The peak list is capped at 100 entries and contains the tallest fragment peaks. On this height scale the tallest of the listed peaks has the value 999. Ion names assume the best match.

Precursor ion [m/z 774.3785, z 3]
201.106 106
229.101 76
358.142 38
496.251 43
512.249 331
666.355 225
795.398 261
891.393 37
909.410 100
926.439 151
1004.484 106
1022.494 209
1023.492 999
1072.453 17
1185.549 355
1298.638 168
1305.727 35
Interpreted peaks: y4+ 496.251 | y6+ +GL 666.355 | y7+ +E 795.398 | y8+ +M 926.439 | y9+ +P 1023.492 | y9++ 512.249 | b9+ 909.410 | b10+ +L 1022.494 | b11+ +Y 1185.549 | b12+ +L 1298.638 | b9-H2O+ 891.393 | b10-H2O+ 1004.484 | int. PM-CO 201.106 | int. PM 229.101 | int. PME 358.142
Suggested sequence: IAGQDHEASLYLPMEGLASYR - good, 90%
Formula: C102H157N27O33S; Calculated mass: 2320.1158 Da; Mass error: -0.9 ppm; Intensity explained: 98%; Protein match: Aminotransferase (amaC, Q88GX7); Neutral mass: 2320.114 Da; Order not shown by the fragments: I1-S9, G16-L17, A18-R21

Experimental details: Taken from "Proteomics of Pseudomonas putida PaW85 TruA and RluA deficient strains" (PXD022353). The origin of the sample is Pseudomonas putida KT2440. Conditions of this sample: strain: PaW85 (KT2440 isogenic); material: whole cells; genotype: truA deletion; medium: M9 glucose + casamino acids; time: mid-log phase. Digestion: trypsin. The mass spectrometer used for acquisition was LTQ Orbitrap XL.